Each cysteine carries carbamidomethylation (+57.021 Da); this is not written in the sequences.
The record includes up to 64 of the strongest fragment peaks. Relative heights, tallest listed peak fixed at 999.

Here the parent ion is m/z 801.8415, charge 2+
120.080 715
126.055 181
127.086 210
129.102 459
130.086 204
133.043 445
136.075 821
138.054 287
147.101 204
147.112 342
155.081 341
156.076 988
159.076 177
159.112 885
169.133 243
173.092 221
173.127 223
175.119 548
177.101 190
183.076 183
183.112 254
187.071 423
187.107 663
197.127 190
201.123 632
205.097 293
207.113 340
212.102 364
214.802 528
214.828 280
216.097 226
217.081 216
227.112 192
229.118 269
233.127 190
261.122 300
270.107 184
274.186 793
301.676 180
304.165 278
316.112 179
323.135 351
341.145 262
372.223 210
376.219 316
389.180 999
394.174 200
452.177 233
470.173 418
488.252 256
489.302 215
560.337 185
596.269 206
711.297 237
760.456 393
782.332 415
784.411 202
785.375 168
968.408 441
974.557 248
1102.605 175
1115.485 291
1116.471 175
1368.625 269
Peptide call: EAGTEFWADTTCSK
How sure: 99%
Also possible: nothing close
Mods: only the fixed ones
Formula: C68H99N17O26S
Calculated mass: 1601.6668 Da
Bonds covered: 7 of 13
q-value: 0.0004
Measured neutral mass: 1601.668 Da
Matched peaks: 120.080 [imm. F]; 129.102 [y1-H2O]; 130.086 [y1-NH3]; 133.043 [imm. C(cam)]; 147.112 [y1]; 173.092 [a2]; 183.076 [b2-H2O]; 341.145 [b4-H2O]; 394.174 [y3]; 596.269 [y5]; 711.297 [y6]; 782.332 [y7]; 968.408 [y8]; 1115.485 [y9]

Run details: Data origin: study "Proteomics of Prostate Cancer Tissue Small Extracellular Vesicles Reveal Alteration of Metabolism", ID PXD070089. Sample organism: Mus musculus. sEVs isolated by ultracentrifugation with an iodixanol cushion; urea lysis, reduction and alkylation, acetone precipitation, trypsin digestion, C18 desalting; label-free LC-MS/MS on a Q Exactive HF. The proteins had been digested by trypsin. Recorded with HCD fragmentation (instrument: Q Exactive HF).